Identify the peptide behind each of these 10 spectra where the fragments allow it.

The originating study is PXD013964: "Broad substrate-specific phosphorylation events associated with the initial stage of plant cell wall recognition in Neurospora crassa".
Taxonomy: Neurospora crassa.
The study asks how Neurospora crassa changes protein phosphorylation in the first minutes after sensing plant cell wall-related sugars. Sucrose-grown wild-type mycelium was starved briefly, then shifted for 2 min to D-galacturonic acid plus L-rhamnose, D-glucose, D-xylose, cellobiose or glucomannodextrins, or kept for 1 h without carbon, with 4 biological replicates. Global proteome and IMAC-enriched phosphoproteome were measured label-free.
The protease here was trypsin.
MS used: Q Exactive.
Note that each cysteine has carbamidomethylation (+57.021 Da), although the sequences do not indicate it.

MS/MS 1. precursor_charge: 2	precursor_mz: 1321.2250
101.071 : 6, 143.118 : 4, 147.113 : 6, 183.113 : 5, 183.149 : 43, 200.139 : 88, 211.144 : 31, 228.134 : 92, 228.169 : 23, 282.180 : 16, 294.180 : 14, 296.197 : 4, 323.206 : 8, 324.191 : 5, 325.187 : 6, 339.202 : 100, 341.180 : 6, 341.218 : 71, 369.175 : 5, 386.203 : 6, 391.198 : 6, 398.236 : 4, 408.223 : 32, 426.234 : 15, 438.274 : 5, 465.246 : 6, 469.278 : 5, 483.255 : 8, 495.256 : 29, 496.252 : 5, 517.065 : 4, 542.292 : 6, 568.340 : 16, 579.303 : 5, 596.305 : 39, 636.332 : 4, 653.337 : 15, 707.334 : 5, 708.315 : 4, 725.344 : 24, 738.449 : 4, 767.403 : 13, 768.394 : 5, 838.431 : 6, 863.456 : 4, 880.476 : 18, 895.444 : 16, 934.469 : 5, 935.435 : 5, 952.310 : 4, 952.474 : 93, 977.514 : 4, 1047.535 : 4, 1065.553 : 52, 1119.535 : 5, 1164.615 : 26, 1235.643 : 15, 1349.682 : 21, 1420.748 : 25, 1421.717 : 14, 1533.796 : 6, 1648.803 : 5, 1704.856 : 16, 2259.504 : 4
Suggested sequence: NLLPLQSGIGNIANAVIGGLETSNFK at M+1 - 0.90
Molecular formula: C117H194N32O37 | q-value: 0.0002 | From protein: Acetyl-CoA hydrolase (acu-8, P15937)
Fragment matches: {"101.071": "imm(Q)", "147.113": "y1+", "183.149": "LP-CO internal", "200.139": "a2+", "211.144": "LP internal", "228.134": "b2+", "294.180": "y2+", "323.206": "b3-H2O+", "324.191": "b3-NH3+", "339.202": "PLQ internal", "341.218": "b3+", "386.203": "LQSG internal", "391.198": "y3-NH3+", "398.236": "IGNI internal", "408.223": "y3+", "426.234": "PLQS internal", "438.274": "b4+", "483.255": "PLQSG internal", "495.256": "y4+", "596.305": "y5+", "707.334": "y6-H2O+", "708.315": "y6-NH3+", "725.344": "y6+", "767.403": "y15++", "838.431": "y7+", "895.444": "y8+", "934.469": "y9-H2O+", "935.435": "y9-NH3+", "952.474": "y9+", "1047.535": "y10-H2O+", "1065.553": "y10+", "1164.615": "y11+", "1235.643": "y12+", "1349.682": "y13+", "1420.748": "y14+"}

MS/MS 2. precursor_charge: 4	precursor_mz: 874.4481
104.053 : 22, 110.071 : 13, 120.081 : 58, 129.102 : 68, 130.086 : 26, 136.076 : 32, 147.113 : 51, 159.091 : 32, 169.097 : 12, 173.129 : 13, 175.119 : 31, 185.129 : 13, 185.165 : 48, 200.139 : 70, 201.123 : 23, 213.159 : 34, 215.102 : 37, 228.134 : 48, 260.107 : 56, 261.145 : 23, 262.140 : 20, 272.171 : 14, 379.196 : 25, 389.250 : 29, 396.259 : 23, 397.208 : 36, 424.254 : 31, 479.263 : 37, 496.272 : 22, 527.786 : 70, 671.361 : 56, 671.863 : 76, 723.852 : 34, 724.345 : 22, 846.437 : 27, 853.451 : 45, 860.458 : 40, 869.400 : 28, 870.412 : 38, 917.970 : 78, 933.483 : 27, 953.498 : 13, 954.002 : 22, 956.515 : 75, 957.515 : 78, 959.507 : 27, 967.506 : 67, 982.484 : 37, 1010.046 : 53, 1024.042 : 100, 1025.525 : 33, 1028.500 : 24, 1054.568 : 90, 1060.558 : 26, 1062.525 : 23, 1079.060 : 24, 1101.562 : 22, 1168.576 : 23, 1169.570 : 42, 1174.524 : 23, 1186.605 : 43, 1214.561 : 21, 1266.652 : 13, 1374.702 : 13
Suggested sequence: MQIPIRPALMDRPADEVLPGTEETNTDINKK at M+2 - 0.80 or MQIPIRPALMDRPADEVLPGTEETN(+0.98)TDINKK at M+1 - 0.10 or something else - 0.10
A deamidated peptide is hard to tell from a heavier isotope of the unmodified one.
From protein: DnaJ domain-containing protein (NCU06052, Q7S4Z8)
Fragment matches, assuming the first: {"104.053": "imm(M)", "129.102": "y1-H2O+", "130.086": "y1-NH3+", "147.113": "y1+", "260.107": "b2+", "389.250": "y3+", "723.852": "y13++", "853.451": "b15++", "917.970": "b16++", "933.483": "y8+", "967.506": "b17++", "1024.042": "b18++", "1062.525": "y9+", "1266.652": "b11+"}

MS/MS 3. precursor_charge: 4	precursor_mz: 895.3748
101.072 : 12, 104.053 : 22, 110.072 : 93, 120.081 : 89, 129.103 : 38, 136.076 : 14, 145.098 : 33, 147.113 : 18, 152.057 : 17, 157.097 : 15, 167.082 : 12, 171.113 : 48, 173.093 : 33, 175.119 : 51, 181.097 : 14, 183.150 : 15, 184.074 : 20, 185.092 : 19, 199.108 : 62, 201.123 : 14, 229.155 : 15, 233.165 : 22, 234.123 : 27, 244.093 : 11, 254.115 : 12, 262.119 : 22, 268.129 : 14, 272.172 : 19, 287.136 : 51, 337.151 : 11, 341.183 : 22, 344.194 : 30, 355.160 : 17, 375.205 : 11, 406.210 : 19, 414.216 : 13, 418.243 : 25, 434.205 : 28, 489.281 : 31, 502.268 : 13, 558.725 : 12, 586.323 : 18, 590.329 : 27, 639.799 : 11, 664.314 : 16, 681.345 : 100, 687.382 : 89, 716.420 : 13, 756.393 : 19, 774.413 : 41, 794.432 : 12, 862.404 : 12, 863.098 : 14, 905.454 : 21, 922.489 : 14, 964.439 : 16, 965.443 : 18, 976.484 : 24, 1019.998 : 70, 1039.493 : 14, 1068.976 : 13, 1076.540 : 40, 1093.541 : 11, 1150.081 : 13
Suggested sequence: TPSS(+79.97)PSLNHDFFSDMSTHTN(+0.98)NSSTMSPTAGSVR - 0.35 or TPSS(+79.97)PSLNHDFFSDMSTHTNN(+0.98)SSTMSPTAGSVR - 0.30 or TPSS(+79.97)PSLN(+0.98)HDFFSDMSTHTNNSSTMSPTAGSVR - 0.10 or TPSS(+79.97)PSLNHDFFSDMSTHTNNSSTMSPTAGSVR at M+1 - 0.05 or something else - 0.20
A deamidated peptide is hard to tell from a heavier isotope of the unmodified one.
Fragment matches, assuming the first: {"104.053": "imm(M)", "110.072": "imm(H)", "120.081": "imm(F)", "145.098": "TA-CO internal", "157.097": "PS-CO internal", "167.082": "PS-H2O internal", "171.113": "a2+", "173.093": "TA internal", "175.119": "y1+", "181.097": "b2-H2O+", "185.092": "PS internal", "199.108": "b2+", "201.123": "SL internal", "268.129": "b3-H2O+", "344.194": "y7++", "355.160": "b4-H3PO4+", "418.243": "y4+", "489.281": "y5+", "558.725": "b10++", "590.329": "y6+", "687.382": "y7+", "774.413": "y8+", "905.454": "y9+", "1093.541": "y11+"}

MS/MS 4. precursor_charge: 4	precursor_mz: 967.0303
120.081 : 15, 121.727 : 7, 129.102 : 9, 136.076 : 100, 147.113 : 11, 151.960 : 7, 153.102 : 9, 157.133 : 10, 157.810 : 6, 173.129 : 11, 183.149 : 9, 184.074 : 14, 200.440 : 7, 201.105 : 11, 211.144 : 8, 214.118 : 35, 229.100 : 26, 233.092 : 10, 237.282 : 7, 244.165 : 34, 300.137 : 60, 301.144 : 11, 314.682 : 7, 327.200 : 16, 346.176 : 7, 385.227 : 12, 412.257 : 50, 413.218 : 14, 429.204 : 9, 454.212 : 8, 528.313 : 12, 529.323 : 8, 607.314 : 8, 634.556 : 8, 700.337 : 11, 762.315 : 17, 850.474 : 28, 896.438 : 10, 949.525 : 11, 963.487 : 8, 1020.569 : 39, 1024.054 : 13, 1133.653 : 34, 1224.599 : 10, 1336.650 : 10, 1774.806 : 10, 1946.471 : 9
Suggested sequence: VNIIGEHIDYSLYSVLPMAITADTIIAVSTHLPAPK at M+2 - 0.90
Molecular formula: C177H284N42O52S | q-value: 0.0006 | From protein: Galactokinase (NCU08687, Q7S869)
Fragment matches: {"129.102": "y1-H2O+", "136.076": "imm(Y)", "147.113": "y1+", "183.149": "LP-CO internal", "201.105": "PM-CO internal", "211.144": "LP internal", "214.118": "b2+", "229.100": "PM internal", "244.165": "y2+", "300.137": "PMA internal", "327.200": "b3+", "412.257": "y4+", "413.218": "LPMA internal", "850.474": "y8+", "1020.569": "y10+", "1024.054": "y20++", "1133.653": "y11+", "1224.599": "b11-NH3+"}

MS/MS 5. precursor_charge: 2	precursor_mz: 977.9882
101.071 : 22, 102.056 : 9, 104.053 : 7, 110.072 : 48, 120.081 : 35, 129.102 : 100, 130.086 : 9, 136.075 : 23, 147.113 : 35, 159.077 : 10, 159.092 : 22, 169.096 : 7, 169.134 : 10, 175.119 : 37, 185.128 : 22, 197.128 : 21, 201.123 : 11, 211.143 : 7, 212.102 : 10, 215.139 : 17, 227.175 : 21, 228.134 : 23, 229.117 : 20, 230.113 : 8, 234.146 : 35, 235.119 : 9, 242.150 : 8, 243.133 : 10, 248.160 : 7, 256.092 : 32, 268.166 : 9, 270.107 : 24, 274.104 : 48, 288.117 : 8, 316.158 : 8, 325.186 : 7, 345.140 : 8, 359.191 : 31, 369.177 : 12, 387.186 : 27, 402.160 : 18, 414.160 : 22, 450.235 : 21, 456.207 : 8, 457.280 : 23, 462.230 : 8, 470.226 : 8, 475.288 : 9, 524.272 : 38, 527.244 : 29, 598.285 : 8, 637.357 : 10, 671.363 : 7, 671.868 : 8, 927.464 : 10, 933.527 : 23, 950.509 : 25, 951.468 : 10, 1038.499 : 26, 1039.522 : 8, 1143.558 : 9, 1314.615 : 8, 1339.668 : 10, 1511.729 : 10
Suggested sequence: ASDLASASTISGEQIFE(+14.02)SK - 0.90
Molecular formula: C83H135N21O33 | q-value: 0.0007 | From protein: Uncharacterized protein (NCU09693, V5IL77)
Fragment matches: {"101.071": "imm(Q)", "102.056": "imm(E)", "120.081": "imm(F)", "129.102": "y1-H2O+", "130.086": "y1-NH3+", "147.113": "y1+", "159.077": "b2+", "212.102": "ASA-H2O internal", "230.113": "ASA internal", "234.146": "y2+", "256.092": "b3-H2O+", "274.104": "b3+", "359.191": "y3-H2O+", "369.177": "b4-H2O+", "387.186": "b4+", "402.160": "SGEQ internal", "524.272": "y4+", "527.244": "b6-H2O+", "598.285": "b7-H2O+", "637.357": "y5+", "951.468": "y8+", "1038.499": "y9+", "1339.668": "y12+"}

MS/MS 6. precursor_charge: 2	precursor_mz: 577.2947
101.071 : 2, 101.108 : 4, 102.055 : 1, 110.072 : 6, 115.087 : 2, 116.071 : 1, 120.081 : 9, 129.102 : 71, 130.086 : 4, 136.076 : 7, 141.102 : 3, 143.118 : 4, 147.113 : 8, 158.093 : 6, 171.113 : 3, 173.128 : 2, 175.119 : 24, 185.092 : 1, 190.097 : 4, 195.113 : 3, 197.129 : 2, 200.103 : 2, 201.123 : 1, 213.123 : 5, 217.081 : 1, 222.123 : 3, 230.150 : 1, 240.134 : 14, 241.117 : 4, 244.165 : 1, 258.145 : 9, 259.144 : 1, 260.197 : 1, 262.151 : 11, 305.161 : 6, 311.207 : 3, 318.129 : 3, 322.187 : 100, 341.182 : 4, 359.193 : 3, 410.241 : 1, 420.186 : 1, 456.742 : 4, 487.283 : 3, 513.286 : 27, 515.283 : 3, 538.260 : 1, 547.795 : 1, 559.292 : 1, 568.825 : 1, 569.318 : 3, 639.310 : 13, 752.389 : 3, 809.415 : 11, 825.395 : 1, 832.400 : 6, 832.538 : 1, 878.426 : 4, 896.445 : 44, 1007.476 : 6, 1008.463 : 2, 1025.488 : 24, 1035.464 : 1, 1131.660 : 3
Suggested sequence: KESGITTDFR - 0.99
Molecular formula: C49H80N14O18 | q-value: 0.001 | From protein: 4-amino-5-hydroxymethyl-2-methylpyrimidine phosphate synthase (nmt-1, A7UXC1)
Fragment matches: {"101.108": "a1+", "102.055": "imm(E)", "120.081": "imm(F)", "143.118": "GI-CO internal", "158.093": "y1-NH3+", "171.113": "GI internal", "175.119": "y1+", "217.081": "ES internal", "230.150": "a2+", "240.134": "b2-H2O+", "241.117": "b2-NH3+", "258.145": "b2+", "305.161": "y2-NH3+", "318.129": "TTD internal", "322.187": "y2+", "359.193": "b7++", "420.186": "y3-NH3+", "515.283": "b5+", "538.260": "y4+", "639.310": "y5+", "752.389": "y6+", "809.415": "y7+", "832.400": "b8+", "896.445": "y8+", "1007.476": "y9-H2O+", "1008.463": "y9-NH3+", "1025.488": "y9+"}

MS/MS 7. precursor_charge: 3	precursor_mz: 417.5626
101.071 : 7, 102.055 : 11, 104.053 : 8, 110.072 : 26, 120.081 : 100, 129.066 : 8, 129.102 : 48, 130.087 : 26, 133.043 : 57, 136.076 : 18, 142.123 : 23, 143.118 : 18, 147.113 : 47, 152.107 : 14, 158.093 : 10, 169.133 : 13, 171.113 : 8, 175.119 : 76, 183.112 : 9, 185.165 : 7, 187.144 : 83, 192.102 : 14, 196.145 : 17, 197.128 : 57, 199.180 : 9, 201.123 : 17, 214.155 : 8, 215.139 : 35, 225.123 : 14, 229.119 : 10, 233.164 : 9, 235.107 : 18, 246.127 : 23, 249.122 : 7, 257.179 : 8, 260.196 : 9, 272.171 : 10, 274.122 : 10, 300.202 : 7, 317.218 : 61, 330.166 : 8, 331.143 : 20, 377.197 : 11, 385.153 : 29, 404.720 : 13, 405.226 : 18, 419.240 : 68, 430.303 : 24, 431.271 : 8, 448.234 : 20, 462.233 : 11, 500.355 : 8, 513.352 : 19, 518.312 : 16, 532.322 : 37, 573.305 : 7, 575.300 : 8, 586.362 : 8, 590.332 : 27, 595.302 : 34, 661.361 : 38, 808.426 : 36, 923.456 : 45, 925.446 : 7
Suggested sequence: LTLDFETNK(+14.02)R - 0.85 or something else - 0.15
Molecular formula: C55H91N15O18 | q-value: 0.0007 | From protein: Small ribosomal subunit protein eS17 (rps-17, P27770)
Fragment matches: {"102.055": "imm(E)", "120.081": "imm(F)", "158.093": "y1-NH3+", "175.119": "y1+", "187.144": "a2+", "197.128": "b2-H2O+", "215.139": "b2+", "300.202": "y2-NH3+", "330.166": "TLD internal", "404.720": "y6++", "431.271": "y3+", "462.233": "y7++", "532.322": "y4+", "661.361": "y5+", "808.426": "y6+", "923.456": "y7+"}

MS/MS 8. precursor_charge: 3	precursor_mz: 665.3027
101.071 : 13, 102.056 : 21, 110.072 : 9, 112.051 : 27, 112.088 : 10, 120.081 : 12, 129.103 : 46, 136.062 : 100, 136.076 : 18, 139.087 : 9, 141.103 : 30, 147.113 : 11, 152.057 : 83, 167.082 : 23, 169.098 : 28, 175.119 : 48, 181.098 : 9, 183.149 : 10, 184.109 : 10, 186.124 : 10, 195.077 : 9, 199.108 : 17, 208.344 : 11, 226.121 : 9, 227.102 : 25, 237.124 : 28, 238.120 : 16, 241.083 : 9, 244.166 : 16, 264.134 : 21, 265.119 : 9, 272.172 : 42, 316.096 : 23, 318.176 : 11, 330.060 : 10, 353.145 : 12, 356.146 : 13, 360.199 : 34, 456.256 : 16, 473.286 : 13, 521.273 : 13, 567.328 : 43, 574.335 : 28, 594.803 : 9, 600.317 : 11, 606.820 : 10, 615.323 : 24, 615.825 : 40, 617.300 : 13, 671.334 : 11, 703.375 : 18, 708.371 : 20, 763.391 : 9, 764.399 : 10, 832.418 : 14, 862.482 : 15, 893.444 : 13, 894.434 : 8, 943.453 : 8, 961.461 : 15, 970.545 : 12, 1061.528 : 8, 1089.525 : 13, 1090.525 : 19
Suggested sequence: GKAPAS(+79.97)DVPEEEETLGQR at M+1 - 0.99
Molecular formula: C79H130N23O35P | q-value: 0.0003 | From protein: Uncharacterized protein (NCU08420, Q7SBY8)
Fragment matches: {"101.071": "imm(Q)", "102.056": "imm(E)", "112.088": "imm(R-NH3)", "120.081": "b3-H2O++", "169.098": "b2-NH3+", "175.119": "y1+", "186.124": "b2+", "356.146": "PEE internal", "360.199": "y3+", "456.256": "y4-NH3+", "473.286": "y4+", "574.335": "y5+", "703.375": "y6+", "708.371": "b8-H3PO4+", "832.418": "y7+", "943.453": "y8-H2O+", "961.461": "y8+"}

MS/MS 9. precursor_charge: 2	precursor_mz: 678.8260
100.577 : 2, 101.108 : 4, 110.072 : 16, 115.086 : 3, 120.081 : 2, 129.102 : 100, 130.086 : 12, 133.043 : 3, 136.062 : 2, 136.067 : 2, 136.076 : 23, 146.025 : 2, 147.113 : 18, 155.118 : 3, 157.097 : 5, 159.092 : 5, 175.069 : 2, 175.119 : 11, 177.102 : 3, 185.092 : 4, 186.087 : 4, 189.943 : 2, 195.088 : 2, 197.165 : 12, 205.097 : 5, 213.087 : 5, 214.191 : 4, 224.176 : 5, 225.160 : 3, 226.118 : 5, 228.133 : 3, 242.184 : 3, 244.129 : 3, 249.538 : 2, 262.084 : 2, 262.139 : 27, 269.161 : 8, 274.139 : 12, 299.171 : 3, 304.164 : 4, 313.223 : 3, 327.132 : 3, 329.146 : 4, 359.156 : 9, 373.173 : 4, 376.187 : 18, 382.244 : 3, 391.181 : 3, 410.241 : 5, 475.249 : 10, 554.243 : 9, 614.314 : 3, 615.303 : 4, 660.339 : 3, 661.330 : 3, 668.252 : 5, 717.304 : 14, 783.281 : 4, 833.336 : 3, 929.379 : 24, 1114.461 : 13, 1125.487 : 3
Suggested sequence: KIANPDYYEDK at M+1 - 0.99
Molecular formula: C61H90N14O21 | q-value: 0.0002 | From protein: Calreticulin (NCU09265, Q7SF45)
Fragment matches: {"101.108": "a1+", "129.102": "y1-H2O+", "130.086": "y1-NH3+", "136.076": "imm(Y)", "147.113": "y1+", "214.191": "a2+", "224.176": "b2-H2O+", "225.160": "b2-NH3+", "242.184": "b2+", "244.129": "y2-H2O+", "262.139": "y2+", "299.171": "IAN internal", "313.223": "b3+", "359.156": "y5++", "373.173": "y3-H2O+", "391.181": "y3+", "410.241": "b4-NH3+", "554.243": "y4+", "668.252": "PDYYE internal", "717.304": "y5+", "783.281": "PDYYED internal", "929.379": "y7+", "1114.461": "y9+"}

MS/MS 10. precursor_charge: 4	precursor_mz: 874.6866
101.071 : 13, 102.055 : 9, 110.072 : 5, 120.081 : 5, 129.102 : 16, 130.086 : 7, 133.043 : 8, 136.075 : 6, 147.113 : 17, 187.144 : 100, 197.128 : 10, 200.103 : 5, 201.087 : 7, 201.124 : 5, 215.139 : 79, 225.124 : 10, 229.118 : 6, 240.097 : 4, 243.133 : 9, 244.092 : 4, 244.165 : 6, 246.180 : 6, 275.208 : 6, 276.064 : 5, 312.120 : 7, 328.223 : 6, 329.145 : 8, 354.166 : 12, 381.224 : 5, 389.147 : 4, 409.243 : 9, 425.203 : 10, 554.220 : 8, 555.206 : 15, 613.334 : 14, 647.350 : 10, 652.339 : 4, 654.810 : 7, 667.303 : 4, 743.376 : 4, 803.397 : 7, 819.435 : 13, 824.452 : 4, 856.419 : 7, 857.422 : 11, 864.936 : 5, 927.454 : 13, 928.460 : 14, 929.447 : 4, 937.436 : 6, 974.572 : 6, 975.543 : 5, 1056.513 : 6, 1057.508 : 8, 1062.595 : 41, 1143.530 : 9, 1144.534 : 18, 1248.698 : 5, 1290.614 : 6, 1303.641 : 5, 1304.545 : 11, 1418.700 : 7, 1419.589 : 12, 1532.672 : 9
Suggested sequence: ELEALQASHAEELAAAQQSVDGSNASQLEEIKK at M+1 - 0.50 or something else - 0.50
Fragment matches: {"101.071": "imm(Q)", "102.055": "a1+", "110.072": "imm(H)", "129.102": "y1-H2O+", "130.086": "y1-NH3+", "147.113": "y1+", "215.139": "a2+", "225.124": "b2-H2O+", "243.133": "b2+", "275.208": "y2+", "354.166": "b3-H2O+", "425.203": "b4-H2O+", "652.339": "y12++", "654.810": "b12++", "937.436": "b18-NH3++", "1290.614": "b12-H2O+", "1418.700": "y13+"}